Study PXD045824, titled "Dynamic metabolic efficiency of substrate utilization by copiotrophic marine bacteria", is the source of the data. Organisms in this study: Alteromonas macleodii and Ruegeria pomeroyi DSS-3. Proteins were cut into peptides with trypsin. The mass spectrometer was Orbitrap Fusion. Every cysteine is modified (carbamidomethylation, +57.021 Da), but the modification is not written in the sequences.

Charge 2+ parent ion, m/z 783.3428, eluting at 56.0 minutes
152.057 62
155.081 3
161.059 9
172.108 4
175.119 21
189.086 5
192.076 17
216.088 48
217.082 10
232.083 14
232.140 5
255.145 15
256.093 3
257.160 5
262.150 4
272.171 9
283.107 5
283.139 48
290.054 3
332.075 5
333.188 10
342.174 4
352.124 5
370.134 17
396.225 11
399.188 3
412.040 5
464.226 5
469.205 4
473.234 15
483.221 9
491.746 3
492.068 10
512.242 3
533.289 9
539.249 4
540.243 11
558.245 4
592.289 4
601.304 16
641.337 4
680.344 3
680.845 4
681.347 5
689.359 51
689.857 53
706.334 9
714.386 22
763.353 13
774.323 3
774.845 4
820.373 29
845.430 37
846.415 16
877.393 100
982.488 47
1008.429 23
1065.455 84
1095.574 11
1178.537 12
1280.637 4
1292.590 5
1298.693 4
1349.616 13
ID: SEGGGLGMGGGGGGAMTGR [0.99]
Modifications: none; Elemental formula: C59H100N22O24S2; Monoisotopic mass: 1564.6722 Da; Matched intensity: 39%; Source protein: Protein-export membrane protein SecG (secG, Q5LTU9); Location: 25-43; Observed mass: 1564.671 Da
Assigned peaks: 175.119 [y1], 189.086 [a2], 217.082 [b2], 232.140 [y2], 256.093 [b3-H2O], 333.188 [y3], 370.134 [b5-H2O], 464.226 [y4], 483.221 [b6-H2O], 540.243 [b7-H2O], 558.245 [b7], 592.289 [y6], 706.334 [y8], 763.353 [y9], 820.373 [y10], 877.393 [y11], 1008.429 [y12], 1065.455 [y13], 1178.537 [y14], 1292.590 [y16], 1349.616 [y17]
Probably co-isolated: ADPGQLHMISNQPR, charge 2, m/z 782.39; its peaks: 272.171 [y2], 469.205 [b5], 601.304 [y5], 714.386 [y6], 845.430 [y7], 982.488 [y8], 1095.574 [y9]